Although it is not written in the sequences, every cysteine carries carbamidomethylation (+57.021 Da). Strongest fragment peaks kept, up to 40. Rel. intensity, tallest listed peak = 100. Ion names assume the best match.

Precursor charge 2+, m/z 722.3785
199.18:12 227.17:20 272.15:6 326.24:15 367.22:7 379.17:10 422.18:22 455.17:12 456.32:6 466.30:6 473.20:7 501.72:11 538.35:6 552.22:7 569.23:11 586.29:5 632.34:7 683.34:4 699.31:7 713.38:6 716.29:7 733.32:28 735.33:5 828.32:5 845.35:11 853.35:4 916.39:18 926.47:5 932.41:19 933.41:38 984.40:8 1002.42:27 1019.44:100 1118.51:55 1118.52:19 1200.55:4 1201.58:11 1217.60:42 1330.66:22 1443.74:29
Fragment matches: 199.18: a2, 227.17: b2, 326.24: b3, 455.17: y3-NH3, 569.23: y4-NH3, 713.38: prec-H2O^2+, 716.29: y5-NH3, 733.32: y5, 932.41: y7, 1002.42: y8-NH3, 1019.44: y8, 1118.51: y9, 1200.55: y10-NH3, 1330.66: y11, 1443.74: prec
Proposed peptides:
1. LLVVSAQFNHCR (99%)
Modifications: only the fixed ones
Molecular formula: C63H102N20O17S
Calculated mass: 1442.7453 Da
Matched intensity: 57%
Bond coverage: 6 of 11
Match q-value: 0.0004
Protein: Peroxisomal membrane protein 11C (Pex11g, Q6P6M5)
Species: Mus musculus
Precursor neutral mass: 1442.742 Da

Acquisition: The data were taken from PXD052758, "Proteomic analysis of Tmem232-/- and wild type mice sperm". Material from Mus musculus was analysed. Sample details: material: sperm from caudal epididymis; time: 8 weeks old; multiplexed genotypes: Tmem232 knockout and wild type. Cleavage enzyme: trypsin. Instrument used: timsTOF Pro. Fragment m/z values are singly charged equivalents where a charge could be assigned, and as recorded otherwise.